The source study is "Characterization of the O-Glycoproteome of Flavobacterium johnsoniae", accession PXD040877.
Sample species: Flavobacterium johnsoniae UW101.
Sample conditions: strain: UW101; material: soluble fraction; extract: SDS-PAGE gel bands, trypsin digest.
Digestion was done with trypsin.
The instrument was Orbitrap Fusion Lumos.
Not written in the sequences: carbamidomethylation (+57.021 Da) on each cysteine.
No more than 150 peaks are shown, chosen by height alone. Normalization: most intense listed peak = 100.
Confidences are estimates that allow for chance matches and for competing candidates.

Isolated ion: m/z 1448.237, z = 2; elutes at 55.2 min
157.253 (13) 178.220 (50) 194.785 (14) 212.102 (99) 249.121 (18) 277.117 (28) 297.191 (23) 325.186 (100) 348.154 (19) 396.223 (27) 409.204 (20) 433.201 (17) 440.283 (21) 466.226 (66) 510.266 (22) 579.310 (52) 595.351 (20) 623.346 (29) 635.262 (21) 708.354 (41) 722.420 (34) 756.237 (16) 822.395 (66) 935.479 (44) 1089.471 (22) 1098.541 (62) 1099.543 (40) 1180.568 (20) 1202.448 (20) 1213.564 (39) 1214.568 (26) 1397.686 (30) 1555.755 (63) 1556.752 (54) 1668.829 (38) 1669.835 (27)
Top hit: FEAGTPNIAGGIVLGTAIDYLNEIGFDK (very likely)
Neutral mass: 2894.459 Da
Marked peaks:
  409.20 y3
  466.23 y4
  579.31 y5
  708.35 y6
  822.40 y7
  935.48 y8
  1098.54 y9
  1213.56 y10
  1397.69 y12
  1555.76 y14
  1668.83 y15
  277.12 b2
  348.15 b3
  249.12 a2
  212.10 internal-PN
  325.19 internal-PNI
  396.22 internal-PNIA
  510.27 internal-PNIAGG
  1099.54 y9 iso1
  1214.57 y10 iso1
  1556.75 y14 iso1
  1669.84 y15 iso1